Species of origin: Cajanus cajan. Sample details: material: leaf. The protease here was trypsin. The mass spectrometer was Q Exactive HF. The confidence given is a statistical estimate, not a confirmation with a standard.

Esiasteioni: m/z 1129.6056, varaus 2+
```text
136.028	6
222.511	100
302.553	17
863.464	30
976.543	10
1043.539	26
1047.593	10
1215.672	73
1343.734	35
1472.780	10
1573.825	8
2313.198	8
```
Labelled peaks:
* 863.464 = y8
* 976.543 = y9
* 1047.593 = y10
* 1215.672 = y12
* 1343.734 = y14
* 1472.780 = y15
* 1573.825 = y16
* 1043.539 = b10
Peptide: IKESVQTEGAPAALGPYSQAIK
Match confidence: 90%
Next best: none close
PTMs: none; Calculated mass: 2257.1954 Da; Intensity explained: 61%; Measured neutral mass: 2257.197 Da; Residues the ladder does not order: I1-Q6, G9-A10, P11-A12, G15-K22